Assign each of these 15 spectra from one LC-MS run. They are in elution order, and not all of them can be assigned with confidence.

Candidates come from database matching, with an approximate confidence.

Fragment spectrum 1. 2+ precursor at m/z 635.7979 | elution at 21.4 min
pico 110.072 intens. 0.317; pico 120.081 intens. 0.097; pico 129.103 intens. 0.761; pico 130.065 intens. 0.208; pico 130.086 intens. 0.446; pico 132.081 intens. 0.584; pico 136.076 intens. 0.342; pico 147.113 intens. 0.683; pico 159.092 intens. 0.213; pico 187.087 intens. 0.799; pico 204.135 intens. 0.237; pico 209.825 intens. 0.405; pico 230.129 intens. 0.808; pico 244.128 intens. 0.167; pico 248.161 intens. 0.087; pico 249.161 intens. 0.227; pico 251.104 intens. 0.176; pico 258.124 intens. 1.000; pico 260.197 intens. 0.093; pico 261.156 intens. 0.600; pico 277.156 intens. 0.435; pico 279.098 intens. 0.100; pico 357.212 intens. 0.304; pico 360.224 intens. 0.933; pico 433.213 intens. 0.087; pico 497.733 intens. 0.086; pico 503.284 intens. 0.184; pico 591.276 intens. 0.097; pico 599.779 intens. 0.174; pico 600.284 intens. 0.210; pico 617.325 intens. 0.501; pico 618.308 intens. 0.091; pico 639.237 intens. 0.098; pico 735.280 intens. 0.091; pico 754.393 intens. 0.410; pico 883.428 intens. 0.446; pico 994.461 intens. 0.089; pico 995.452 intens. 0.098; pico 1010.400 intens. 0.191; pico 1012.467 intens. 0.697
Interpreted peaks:
ion	m/z
imm. H	110.072
y1-18	129.103
y1-17	130.086
y1	147.113
imm. W	159.092
a2	230.129
b2	258.124
y2	260.197
y3-17	357.212
y7-18^2	433.213
y8-18^2	497.733
y4	503.284
y9^2	599.779
y9^2 isotope	600.284
y5	617.325
y7	883.428
y8-18	994.461
y8-17	995.452
b8	1010.400
y8	1012.467
Leading candidate: AWEEHNENLK selected as M+1
How sure: almost certain, 99%
Mods: none | Elemental formula: C55H80N16O19 | Matched intensity: 54% | Protein: Aminopeptidase (CD630_35950, Q181J7) | Protein positions: 186-195

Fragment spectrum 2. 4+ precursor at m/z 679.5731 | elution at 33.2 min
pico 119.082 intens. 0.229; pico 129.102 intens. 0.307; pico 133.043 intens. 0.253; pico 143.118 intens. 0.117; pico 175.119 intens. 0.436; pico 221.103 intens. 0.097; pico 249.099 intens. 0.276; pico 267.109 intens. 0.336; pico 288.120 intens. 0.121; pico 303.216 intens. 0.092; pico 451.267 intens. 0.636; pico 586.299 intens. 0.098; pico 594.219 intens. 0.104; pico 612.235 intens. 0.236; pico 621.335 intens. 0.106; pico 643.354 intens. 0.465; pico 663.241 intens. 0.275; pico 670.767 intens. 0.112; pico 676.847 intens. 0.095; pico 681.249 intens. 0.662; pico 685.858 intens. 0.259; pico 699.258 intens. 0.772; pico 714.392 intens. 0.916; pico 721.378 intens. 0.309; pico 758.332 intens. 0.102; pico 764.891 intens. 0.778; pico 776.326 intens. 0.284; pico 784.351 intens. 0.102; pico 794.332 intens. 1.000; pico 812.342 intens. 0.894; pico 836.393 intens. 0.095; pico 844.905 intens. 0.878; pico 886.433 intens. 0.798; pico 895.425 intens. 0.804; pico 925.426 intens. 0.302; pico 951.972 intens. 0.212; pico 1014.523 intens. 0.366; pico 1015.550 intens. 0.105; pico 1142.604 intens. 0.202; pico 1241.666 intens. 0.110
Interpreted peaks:
ion	m/z
y1-18	129.102
imm. C(cam)	133.043
b2-18	249.099
b2	267.109
internal SAE	288.120
y2	303.216
b5-18	594.219
b5	612.235
y11^2	621.335
y5	643.354
y12-18^2	676.847
b6-18	681.249
y12^2	685.858
b6	699.258
y6	714.392
y13^2	721.378
y14^2	764.891
a7	784.351
b7-18	794.332
b7	812.342
y15-17^2	836.393
y15^2	844.905
y8	886.433
y16^2	895.425
b8	925.426
y17^2	951.972
y9	1014.523
y10	1142.604
y11	1241.666
Leading candidate: EHSEESILTC(+57.02)SAEVQKGDAPNERK selected as M+1
How sure: almost certain, 99%
Mods: carbamidomethylation on C10 | Elemental formula: C110H180N34O44S | Matched intensity: 83% | Protein: Phosphoribosylformylglycinamidine synthase (purL, Q18CW3) | Protein positions: 474-497

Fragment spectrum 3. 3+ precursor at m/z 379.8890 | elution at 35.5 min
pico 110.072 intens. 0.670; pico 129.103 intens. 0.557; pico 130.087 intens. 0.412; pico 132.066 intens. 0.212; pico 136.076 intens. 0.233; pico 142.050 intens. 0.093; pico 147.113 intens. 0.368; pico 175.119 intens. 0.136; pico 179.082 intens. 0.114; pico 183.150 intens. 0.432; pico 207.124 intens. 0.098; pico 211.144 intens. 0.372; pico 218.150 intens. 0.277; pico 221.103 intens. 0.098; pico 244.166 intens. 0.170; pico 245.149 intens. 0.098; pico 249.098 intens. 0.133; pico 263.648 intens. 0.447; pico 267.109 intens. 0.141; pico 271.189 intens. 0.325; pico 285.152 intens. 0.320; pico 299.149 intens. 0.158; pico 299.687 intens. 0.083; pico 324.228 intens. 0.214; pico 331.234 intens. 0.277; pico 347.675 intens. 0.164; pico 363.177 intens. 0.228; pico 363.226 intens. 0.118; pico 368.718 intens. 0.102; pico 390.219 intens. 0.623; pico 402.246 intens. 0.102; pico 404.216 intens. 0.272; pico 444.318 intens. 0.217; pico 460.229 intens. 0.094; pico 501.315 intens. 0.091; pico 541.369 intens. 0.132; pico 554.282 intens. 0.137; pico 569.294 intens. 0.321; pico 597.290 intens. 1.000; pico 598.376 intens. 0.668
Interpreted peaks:
ion	m/z
imm. H	110.072
y1-18	129.103
y1-17	130.087
imm. Y	136.076
y1	147.113
a1	179.082
internal PL-28	183.150
internal PL	211.144
y2	218.150
y5^2	271.189
b4^2	299.149
internal PLL	324.228
y3	331.234
b5^2	347.675
b2	363.177
b6^2	404.216
y4	444.318
b3	460.229
y5	541.369
a4	569.294
b4	597.290
Leading candidate: (+43.01)-YRPHPLLAK
How sure: highly likely, 85%
Mods: carbamylation on the N-terminus | Elemental formula: C53H84N16O12 | Matched intensity: 64% | Protein: 3-hydroxybutyryl-CoA dehydrogenase (hbd, Q18AQ7) | Protein positions: 253-261

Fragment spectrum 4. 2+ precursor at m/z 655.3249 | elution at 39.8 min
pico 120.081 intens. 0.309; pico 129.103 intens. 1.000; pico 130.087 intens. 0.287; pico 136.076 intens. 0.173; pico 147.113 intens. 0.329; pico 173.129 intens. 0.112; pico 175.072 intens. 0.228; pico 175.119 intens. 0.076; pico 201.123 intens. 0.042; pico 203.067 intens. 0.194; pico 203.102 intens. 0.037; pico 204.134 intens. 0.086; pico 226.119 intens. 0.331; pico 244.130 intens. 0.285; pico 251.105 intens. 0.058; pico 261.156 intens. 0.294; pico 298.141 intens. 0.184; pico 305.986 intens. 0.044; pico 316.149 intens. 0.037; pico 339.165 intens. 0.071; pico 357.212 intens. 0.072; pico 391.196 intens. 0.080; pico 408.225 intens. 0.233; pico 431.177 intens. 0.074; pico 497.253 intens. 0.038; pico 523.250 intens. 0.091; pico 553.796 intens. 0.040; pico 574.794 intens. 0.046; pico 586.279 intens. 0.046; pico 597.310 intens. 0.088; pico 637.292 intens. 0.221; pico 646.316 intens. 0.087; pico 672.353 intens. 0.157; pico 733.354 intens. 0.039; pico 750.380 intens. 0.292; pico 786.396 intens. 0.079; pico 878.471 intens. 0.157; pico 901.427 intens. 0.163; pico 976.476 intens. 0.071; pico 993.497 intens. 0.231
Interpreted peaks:
ion	m/z
imm. F	120.081
y1-18	129.103
y1-17	130.087
y1	147.113
internal SL-28	173.129
a2	175.072
internal SL	201.123
b2	203.067
y2-17	244.130
y2	261.156
b3-18	298.141
b3	316.149
internal LDK	357.212
y3-17	391.196
y3	408.225
b4	431.177
y8^2	497.253
y4	523.250
y9^2	553.796
y10^2	597.310
y5	637.292
precursor-17^2	646.316
b6	672.353
y6-17	733.354
y6	750.380
b7	786.396
y7	878.471
b8	901.427
y8-17	976.476
y8	993.497
Leading candidate: DSLDKINDFNK selected as M+1
How sure: almost certain, 99%
Mods: none | Elemental formula: C56H89N15O21 | Matched intensity: 85% | Protein: Nuclease SbcCD subunit C (sbcC, Q18AP3) | Protein positions: 989-999

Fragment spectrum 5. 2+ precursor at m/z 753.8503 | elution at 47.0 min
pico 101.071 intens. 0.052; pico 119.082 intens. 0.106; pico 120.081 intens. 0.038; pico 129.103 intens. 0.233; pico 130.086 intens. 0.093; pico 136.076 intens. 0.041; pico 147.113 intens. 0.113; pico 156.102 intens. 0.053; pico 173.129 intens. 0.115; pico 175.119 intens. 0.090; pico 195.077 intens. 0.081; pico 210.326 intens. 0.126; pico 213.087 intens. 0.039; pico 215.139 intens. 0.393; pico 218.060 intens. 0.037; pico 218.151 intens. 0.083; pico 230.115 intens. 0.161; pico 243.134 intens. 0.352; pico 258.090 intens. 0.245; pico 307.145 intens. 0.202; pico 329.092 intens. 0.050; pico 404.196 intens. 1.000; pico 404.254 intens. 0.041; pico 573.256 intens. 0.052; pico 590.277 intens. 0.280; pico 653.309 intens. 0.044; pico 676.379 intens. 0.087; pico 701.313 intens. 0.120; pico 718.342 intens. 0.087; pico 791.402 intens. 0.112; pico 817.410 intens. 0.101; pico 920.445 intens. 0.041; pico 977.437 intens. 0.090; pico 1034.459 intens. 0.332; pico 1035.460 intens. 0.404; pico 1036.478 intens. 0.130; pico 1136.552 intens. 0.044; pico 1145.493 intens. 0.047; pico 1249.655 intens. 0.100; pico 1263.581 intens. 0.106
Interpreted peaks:
ion	m/z
imm. Q	101.071
y1-18	129.103
y1-17	130.086
y1	147.113
a2	215.139
internal GC(+57.02)	218.060
internal TQ	230.115
b2	243.134
internal PC(+57.02)	258.090
y2	307.145
y3	404.196
y4-17	573.256
y4	590.277
y5-17	701.313
y5	718.342
y6	817.410
y7	977.437
y8	1034.459
y8 isotope	1035.460
y9-17	1145.493
y10	1263.581
Leading candidate: IETQGC(+57.02)VQWPC(+57.02)K selected as M+1
How sure: almost certain, 99%
Mods: carbamidomethylation on C6 and carbamidomethylation on C11 | Elemental formula: C64H100N18O20S2 | Matched intensity: 76% | Protein: Formate dehydrogenase-H (Selenocysteine) (fdhF, Q180G2) | Protein positions: 519-530

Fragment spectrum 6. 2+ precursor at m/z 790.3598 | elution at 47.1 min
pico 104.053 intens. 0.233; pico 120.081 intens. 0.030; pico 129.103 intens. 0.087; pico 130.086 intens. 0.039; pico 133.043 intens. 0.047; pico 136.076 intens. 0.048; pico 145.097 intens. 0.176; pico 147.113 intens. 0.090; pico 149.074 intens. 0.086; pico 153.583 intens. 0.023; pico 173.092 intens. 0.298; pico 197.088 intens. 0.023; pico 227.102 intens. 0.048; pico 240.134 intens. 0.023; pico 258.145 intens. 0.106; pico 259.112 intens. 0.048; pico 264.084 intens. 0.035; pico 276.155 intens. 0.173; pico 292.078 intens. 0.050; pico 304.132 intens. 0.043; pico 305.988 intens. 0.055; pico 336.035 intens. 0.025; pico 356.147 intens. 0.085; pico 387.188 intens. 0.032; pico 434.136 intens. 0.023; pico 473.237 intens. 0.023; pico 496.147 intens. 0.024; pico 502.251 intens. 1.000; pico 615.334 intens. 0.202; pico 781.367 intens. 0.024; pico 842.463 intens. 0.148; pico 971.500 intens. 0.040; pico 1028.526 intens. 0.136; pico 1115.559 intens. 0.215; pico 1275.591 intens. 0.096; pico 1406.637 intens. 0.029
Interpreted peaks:
ion	m/z
imm. M	104.053
y1-18	129.103
y1-17	130.086
imm. C(cam)	133.043
a2	145.097
y1	147.113
b2	173.092
internal PE	227.102
y2-18	258.145
internal MC(+57.02)-28	264.084
y2	276.155
internal MC(+57.02)	292.078
b3	304.132
internal PEE	356.147
y3-18	387.188
internal C(+57.02)SGE	434.136
y4	502.251
y5	615.334
y8	842.463
y9	971.500
y10	1028.526
y11	1115.559
y12	1275.591
y13	1406.637
Leading candidate: TAMC(+57.02)SGEGGILPEEK selected as M+1
How sure: almost certain, 99%
Mods: carbamidomethylation on C4 | Elemental formula: C64H107N17O25S2 | Matched intensity: 89% | Protein: Oxidative stress glutamate synthase (CD630_08280, Q18A21) | Protein positions: 185-199

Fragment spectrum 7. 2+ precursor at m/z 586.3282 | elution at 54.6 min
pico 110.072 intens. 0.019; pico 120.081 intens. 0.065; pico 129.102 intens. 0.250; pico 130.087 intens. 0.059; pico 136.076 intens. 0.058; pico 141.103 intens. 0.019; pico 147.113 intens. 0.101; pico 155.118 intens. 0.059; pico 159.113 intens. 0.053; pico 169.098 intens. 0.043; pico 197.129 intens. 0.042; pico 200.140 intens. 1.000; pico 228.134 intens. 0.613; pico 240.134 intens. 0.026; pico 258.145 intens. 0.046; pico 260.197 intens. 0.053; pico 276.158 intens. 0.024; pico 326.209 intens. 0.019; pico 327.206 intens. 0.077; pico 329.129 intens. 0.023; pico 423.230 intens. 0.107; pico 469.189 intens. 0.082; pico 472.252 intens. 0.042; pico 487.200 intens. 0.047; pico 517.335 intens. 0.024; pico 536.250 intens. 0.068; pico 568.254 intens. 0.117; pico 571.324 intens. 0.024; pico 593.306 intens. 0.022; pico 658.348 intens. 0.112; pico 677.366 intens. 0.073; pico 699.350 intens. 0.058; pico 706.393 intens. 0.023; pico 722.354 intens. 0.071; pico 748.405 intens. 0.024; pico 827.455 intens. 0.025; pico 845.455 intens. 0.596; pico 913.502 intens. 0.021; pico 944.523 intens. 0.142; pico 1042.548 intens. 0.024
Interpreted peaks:
ion	m/z
y1-18	129.102
y1-17	130.087
internal PA-28	141.103
y1	147.113
internal PA	169.098
internal VP	197.129
a2	200.140
b2	228.134
internal GTV-18	240.134
internal GTV	258.145
y2	260.197
b3	327.206
internal PAC(+57.02)	329.129
y8^2	423.230
internal PAC(+57.02)GT	487.200
y5	517.335
y6	677.366
y7	748.405
y8	845.455
y9	944.523
Leading candidate: (+57.02)-GLVPAC(+57.02)GTVIK
How sure: more likely than not, 70%

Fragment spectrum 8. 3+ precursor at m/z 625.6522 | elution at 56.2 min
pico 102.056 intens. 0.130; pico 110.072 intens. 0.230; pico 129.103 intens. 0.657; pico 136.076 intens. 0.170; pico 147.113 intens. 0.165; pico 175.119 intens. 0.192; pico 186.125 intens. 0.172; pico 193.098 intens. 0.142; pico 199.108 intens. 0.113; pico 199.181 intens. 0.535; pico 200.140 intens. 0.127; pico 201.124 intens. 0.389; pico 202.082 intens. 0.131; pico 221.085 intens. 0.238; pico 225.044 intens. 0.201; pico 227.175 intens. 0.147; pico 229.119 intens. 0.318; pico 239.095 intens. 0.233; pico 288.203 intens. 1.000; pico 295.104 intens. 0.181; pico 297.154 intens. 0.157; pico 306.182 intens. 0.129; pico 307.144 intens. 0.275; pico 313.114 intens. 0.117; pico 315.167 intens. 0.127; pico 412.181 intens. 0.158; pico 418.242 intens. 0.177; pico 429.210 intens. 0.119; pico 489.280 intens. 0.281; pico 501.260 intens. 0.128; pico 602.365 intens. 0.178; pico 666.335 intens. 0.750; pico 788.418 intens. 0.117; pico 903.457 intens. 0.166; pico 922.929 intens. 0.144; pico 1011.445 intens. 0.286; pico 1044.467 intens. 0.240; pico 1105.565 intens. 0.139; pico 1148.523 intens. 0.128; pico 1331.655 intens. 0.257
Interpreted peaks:
ion	m/z
imm. E	102.056
y1	175.119
a2	201.124
b2	229.119
y2	288.203
a3	315.167
b4-18	412.181
y11^2	666.335
y9	1105.565
y11	1331.655
Leading candidate: VENSIPEDC(+57.02)SIKVDLR selected as M+1
How sure: highly likely, 85%
Mods: carbamidomethylation on C9 | Elemental formula: C78H132N22O29S | Matched intensity: 36% | Protein: Glutamate carboxypeptidase, M20 family (CD630_28220, Q183Q5) | Protein positions: 248-263

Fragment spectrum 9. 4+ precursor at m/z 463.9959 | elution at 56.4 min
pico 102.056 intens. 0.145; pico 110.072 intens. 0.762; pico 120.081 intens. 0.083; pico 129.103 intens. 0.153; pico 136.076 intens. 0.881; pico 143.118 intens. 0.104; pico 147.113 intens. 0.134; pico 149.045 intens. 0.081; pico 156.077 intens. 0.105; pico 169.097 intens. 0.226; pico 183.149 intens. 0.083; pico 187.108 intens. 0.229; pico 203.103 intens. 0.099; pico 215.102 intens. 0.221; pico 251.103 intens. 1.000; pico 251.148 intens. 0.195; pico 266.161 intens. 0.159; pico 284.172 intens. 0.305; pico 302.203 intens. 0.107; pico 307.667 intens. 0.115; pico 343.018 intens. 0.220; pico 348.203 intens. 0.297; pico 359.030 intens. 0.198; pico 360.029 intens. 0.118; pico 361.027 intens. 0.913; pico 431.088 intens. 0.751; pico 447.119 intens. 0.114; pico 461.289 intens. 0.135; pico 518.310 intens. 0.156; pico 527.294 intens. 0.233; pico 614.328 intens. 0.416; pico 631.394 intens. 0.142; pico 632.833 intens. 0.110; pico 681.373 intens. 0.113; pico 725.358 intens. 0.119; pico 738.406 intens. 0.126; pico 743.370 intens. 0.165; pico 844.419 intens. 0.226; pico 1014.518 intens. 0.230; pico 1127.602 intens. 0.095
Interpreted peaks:
ion	m/z
imm. E	102.056
imm. H	110.072
y1-18	129.103
imm. Y	136.076
y1	147.113
a2	187.108
b2	215.102
internal LH	251.148
y2-18	266.161
y2	284.172
y6^2	307.667
internal PLH	348.203
internal PLHI	461.289
internal PLHIG	518.310
y5	527.294
y6	614.328
internal PLHIGI	631.394
y12^2	632.833
b6	725.358
y7	743.370
y8	844.419
y10	1014.518
y11	1127.602
Leading candidate: VDYPLHIGITESGSVHK selected as M+1
How sure: almost certain, 99%
Mods: none | Elemental formula: C83H130N22O26 | Matched intensity: 56% | Protein: 4-hydroxy-3-methylbut-2-en-1-yl diphosphate synthase (flavodoxin) (ispG, Q185R7) | Protein positions: 195-211

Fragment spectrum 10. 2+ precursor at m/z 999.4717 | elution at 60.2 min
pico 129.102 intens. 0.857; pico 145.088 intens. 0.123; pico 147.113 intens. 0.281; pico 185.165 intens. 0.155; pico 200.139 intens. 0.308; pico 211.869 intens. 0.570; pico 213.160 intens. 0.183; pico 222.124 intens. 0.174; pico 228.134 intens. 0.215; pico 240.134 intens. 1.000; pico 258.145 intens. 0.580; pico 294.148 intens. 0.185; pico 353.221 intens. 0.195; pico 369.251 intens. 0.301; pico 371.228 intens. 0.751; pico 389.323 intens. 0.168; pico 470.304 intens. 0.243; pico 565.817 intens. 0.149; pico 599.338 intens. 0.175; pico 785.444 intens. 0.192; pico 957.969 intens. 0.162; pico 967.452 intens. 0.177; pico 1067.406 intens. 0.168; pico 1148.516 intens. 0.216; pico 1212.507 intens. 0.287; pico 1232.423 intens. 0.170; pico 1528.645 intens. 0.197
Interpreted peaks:
ion	m/z
y1-18	129.102
y1	147.113
internal LV-28	185.165
internal LV	213.160
b2-18	240.134
b2	258.145
y2	294.148
b3-18	353.221
b3	371.228
b5	599.338
b7	785.444
y10-64	1148.516
y10	1212.507
Leading candidate: EKLVESVAETDEELMM(+15.99)K selected as M+1
How sure: highly likely, 85%
Competing matches: EKLVESVAETDEELM(+15.99)MK selected as M+1 (less likely, 5%)
Mods: oxidation on M16 | Elemental formula: C83H141N19O33S2 | Matched intensity: 62% | Protein: Elongation factor G (fusA, Q18CF4) | Protein positions: 212-228

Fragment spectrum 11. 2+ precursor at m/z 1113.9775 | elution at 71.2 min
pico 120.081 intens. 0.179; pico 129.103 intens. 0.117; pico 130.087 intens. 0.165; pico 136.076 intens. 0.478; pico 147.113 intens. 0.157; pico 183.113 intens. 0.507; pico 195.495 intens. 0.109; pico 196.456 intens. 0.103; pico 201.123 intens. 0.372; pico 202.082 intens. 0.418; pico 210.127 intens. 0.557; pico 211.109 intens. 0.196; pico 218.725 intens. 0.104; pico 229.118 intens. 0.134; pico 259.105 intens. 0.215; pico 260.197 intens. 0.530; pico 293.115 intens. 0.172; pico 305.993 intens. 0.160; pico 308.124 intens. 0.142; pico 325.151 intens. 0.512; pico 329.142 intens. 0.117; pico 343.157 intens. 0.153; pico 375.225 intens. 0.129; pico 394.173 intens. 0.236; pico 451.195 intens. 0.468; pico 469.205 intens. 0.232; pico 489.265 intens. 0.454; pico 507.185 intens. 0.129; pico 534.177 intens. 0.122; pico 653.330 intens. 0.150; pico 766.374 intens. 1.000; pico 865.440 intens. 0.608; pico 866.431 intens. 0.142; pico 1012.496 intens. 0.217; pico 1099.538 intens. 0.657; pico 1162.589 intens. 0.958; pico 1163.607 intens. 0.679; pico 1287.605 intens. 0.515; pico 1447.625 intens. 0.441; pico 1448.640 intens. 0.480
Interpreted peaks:
ion	m/z
imm. F	120.081
y1-18	129.103
y1-17	130.087
imm. Y	136.076
y1	147.113
a2	201.123
internal NS	202.082
b2-18	211.109
b2	229.118
internal NSG	259.105
y2	260.197
internal YE	293.115
internal SGY	308.124
b3-18	325.151
b3	343.157
y3	375.225
b5-18	469.205
y4	489.265
internal NYND	507.185
y6	766.374
y7	865.440
y8	1012.496
y9	1099.538
y11	1287.605
y12	1447.625
y12 isotope	1448.640
Leading candidate: EVNSGYEC(+57.02)GMSFVNYNDIK selected as M+1
How sure: almost certain, 99%
Mods: carbamidomethylation on C8 | Elemental formula: C95H140N24O34S2 | Matched intensity: 67% | Protein: Translation initiation factor IF-2 (infB, Q18BH4) | Protein positions: 611-629

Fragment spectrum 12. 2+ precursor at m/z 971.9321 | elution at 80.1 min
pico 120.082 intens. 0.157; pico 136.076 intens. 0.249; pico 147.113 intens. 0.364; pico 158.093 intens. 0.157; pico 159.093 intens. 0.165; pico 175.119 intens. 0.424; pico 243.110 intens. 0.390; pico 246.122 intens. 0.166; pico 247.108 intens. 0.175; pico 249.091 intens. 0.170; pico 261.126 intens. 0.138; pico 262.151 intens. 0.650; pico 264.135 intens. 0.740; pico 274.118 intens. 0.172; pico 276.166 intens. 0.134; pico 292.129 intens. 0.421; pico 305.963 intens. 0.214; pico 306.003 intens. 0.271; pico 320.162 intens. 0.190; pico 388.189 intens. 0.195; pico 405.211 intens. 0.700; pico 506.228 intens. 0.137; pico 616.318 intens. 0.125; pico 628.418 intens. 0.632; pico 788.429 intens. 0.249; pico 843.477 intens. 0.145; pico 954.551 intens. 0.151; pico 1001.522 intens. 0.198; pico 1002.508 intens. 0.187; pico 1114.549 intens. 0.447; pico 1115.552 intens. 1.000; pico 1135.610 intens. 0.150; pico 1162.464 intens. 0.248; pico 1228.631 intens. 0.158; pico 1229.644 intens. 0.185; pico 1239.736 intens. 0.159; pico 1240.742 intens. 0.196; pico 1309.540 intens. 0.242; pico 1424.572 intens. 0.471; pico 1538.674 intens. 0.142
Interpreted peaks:
ion	m/z
imm. F	120.082
imm. Y	136.076
y1-17	158.093
y1	175.119
y2	262.151
a2	264.135
b2-18	274.118
b2	292.129
b3-17	388.189
b3	405.211
y4	506.228
y9	1162.464
y10	1309.540
y11	1424.572
Leading candidate: QYLIDFYNTYDEDSR selected as M+1
How sure: almost certain, 99%
Mods: none | Elemental formula: C87H120N20O31 | Matched intensity: 43% | Protein: Methyltransferase (CD630_19630, Q187S5) | Protein positions: 5-19

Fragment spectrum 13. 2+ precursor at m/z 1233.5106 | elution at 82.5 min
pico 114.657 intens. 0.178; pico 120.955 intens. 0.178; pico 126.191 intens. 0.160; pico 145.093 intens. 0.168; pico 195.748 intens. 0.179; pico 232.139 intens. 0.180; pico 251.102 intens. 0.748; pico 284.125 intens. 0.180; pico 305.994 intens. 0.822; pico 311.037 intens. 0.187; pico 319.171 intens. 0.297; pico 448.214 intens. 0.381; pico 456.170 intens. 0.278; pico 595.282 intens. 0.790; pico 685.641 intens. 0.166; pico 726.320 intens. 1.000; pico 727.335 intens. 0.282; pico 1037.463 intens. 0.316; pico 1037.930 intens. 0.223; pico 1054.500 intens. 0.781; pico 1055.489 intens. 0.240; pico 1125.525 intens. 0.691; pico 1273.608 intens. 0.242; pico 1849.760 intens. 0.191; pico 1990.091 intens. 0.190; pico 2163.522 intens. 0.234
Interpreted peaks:
ion	m/z
y2	232.139
a2	251.102
internal PEG	284.125
y3	319.171
y4	448.214
internal PEGGD	456.170
y5	595.282
y6	726.320
y9-17	1037.463
y9	1054.500
y10	1125.525
Leading candidate: DYNPEGGDC(+57.02)ANFASQIMFESGR selected as M+1
How sure: highly likely, 90%
Mods: carbamidomethylation on C9 | Elemental formula: C103H149N29O38S2 | Matched intensity: 61% | Protein: Exported protein (CD630_13540, Q18BM0) | Protein positions: 250-271

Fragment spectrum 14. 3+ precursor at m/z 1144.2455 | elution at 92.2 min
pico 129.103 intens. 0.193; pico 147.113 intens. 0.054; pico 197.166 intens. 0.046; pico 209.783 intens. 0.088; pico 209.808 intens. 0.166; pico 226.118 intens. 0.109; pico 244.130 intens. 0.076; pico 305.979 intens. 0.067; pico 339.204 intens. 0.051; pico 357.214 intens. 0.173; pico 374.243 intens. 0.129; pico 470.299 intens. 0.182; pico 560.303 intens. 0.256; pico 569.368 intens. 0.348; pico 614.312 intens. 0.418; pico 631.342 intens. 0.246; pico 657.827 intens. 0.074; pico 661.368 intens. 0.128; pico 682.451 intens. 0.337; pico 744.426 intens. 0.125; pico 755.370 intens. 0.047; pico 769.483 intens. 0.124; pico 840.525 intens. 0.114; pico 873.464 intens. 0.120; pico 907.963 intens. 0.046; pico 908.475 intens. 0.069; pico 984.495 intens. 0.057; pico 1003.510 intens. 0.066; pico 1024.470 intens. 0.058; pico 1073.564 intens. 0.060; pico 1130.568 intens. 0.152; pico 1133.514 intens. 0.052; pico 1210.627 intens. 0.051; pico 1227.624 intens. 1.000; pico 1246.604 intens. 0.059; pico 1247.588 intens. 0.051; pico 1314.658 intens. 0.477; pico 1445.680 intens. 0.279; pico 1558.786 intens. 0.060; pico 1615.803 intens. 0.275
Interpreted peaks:
ion	m/z
y1-18	129.103
y1	147.113
b2-18	226.118
b2	244.130
b3-18	339.204
b3	357.214
y3	374.243
b4	470.299
y5	560.303
b5	569.368
y12^2	614.312
y6	631.342
y13^2	657.827
b6	682.451
y7	744.426
b7	769.483
b8	840.525
y8	873.464
b18^2	907.963
y9-18	984.495
y11	1130.568
y12	1227.624
y13	1314.658
y14	1445.680
y15	1558.786
y16	1615.803
Leading candidate: KDIIVLSAGC(+57.02)STGGLENVGLMSPGAEELAGENLK selected as M+1
How sure: highly likely, 95%
Mods: carbamidomethylation on C10 | Elemental formula: C145H245N39O52S2 | Matched intensity: 84% | Protein: Carbon monoxide dehydrogenase (cooS, Q18CR1) | Protein positions: 468-501

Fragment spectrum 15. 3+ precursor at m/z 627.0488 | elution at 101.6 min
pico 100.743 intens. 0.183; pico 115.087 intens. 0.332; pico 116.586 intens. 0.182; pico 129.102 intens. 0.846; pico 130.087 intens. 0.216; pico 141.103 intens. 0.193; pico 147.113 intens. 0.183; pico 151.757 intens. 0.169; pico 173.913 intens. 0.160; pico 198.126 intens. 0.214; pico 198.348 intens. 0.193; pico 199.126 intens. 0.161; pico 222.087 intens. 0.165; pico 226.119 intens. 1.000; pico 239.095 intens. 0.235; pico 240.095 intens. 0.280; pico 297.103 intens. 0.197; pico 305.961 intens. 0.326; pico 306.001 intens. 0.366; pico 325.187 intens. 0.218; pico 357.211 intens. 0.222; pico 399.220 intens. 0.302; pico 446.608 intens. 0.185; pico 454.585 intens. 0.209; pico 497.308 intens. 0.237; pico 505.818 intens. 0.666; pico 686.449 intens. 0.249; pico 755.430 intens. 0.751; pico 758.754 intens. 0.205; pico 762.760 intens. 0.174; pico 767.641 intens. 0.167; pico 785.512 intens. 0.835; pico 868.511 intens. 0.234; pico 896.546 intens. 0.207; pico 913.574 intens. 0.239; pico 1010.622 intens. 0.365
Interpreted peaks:
ion	m/z
y1-18	129.102
y1-17	130.087
y1	147.113
internal PQV	325.187
b3	357.211
internal DIGL	399.220
y9-17^2	497.308
y9^2	505.818
y6	686.449
b7	755.430
y7	785.512
b8	868.511
y8-17	896.546
y8	913.574
y9	1010.622
Leading candidate: LKDIGLDIPQVLELALK selected as M+1
How sure: highly likely, 90%
Mods: none | Elemental formula: C87H152N20O25 | Matched intensity: 52% | Protein: Energy-coupling factor transporter ATP-binding protein EcfA2 (ecfA2, Q18CI9) | Protein positions: 240-256

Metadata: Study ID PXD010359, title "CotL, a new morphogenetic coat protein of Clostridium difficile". The analysed material came from Clostridioides difficile 630. Sample details: strain: 630; material: spores; extract: total spore proteins, urea 8 M. The protein sample was treated with trypsin for digestion. The fragmentation method was HCD, and the measurements were made on Q Exactive HF.